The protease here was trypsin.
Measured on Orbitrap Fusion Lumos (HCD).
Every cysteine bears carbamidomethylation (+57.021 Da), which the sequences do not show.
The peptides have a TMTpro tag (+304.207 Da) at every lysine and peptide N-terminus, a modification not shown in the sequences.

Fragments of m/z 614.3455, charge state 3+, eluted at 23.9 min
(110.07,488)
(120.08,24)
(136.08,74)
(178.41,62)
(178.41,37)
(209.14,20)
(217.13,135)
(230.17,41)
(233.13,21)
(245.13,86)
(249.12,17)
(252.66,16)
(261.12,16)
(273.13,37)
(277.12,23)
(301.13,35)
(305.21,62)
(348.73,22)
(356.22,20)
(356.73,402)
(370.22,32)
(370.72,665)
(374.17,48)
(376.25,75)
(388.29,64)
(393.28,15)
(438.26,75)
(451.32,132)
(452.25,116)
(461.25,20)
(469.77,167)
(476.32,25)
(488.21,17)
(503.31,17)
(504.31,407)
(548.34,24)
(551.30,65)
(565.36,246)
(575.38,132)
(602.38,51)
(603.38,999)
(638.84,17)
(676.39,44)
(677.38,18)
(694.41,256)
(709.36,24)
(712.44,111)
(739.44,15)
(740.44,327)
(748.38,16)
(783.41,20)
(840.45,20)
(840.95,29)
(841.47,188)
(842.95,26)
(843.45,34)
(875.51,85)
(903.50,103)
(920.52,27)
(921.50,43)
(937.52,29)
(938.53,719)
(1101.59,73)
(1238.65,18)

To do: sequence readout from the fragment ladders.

The precursor at m/z 614.3455, charge 3+, has a neutral mass of 1840.015 Da.

y series, C-terminal residue first, counted from water plus a proton (19.018):
y1 451.32: +432.30 = K(+304.21)
y2 565.36: +114.04 = N
y3 694.41: +129.05 = E
y4 841.47: +147.06 = F
y5 938.53: +97.06 = P
y6 1101.59: +163.06 = Y
y7 1238.65: +137.06 = H
Remainder from the last y ion to MH+: 602.37 = a gap, left open

For the b series, read from the N-terminus and start from a proton (1.007):
b1 376.25: +375.24 = A with the terminal +304.21
b2 504.31: +128.06 = Q
b3 603.38: +99.07 = V
b4 740.44: +137.06 = H
b5 903.50: +163.06 = Y

The peptide that matches is AQVHYPFENK, with a calculated mass of 1840.013 Da.

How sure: confident, 99%
Peak assignments: 603.38: b3; 938.53: y5; 370.72: b4 2+; 110.07: imm. H; 504.31: b2; 740.44: b4; 694.41: y3; 565.36: y2; 841.47: y4; 469.77: y5 2+; 217.13: int. PF-CO; 575.38: a3; 451.32: y1; 452.25: b5 2+; 712.44: a4; 903.50: b5; 245.13: int. PF; 875.51: a5; 376.25: b1; 136.08: imm. Y; 1101.59: y6; 551.30: y6 2+; 305.21: tag ion; 374.17: int. PFE; 676.39: y3-H2O; 921.50: y5-NH3; 273.13: int. HY-CO; 301.13: int. HY; 920.52: y5-H2O; 476.32: a2; 120.08: imm. F; 548.34: y2-NH3; 277.12: int. FE; 233.13: int. YP-CO; 461.25: y5-NH3 2+; 677.38: y3-NH3; 1238.65: y7; 638.84: b8 2+; 249.12: int. FE-CO; 488.21: int. PFEN; 261.12: int. YP